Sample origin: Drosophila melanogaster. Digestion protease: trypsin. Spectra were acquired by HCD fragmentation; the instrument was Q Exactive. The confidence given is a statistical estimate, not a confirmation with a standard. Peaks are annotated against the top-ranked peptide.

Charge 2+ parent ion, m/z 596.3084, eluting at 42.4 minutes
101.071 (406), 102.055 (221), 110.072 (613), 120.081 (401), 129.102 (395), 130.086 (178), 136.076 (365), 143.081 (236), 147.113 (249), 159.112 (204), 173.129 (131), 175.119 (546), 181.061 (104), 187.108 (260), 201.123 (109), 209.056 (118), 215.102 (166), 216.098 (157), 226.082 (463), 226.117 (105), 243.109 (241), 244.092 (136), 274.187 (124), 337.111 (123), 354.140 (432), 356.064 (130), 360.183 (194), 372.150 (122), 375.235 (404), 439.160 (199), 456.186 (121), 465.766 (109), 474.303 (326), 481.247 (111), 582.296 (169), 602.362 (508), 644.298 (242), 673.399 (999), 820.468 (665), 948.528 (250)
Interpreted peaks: {"y1 +R": 175.12, "y2 +V": 274.19, "y3 +T": 375.24, "y4 +V": 474.30, "y5 +Q": 602.36, "y6 +A": 673.40, "y7 +F": 820.47, "y8 +Q": 948.53, "b2 +EN": 244.09, "b3 +Q": 372.15, "y8-H2O++": 465.77, "b2-H2O": 226.08, "b3-H2O": 354.14, "a1": 102.06, "a2": 216.10, "internal VT-CO": 173.13, "internal VT": 201.12, "internal NQ": 243.11, "immonium Q": 101.07, "immonium F": 120.08}
ID: ENQFAQVTVR - 99%
Modifications: none
Monoisotopic mass: 1190.6044 Da
Explained intensity: 61%
Bond coverage: 8 of 9
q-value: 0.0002
From protein: Large ribosomal subunit protein mL45 (mRpL45, Q9VCX3)
Precursor neutral mass: 1190.602 Da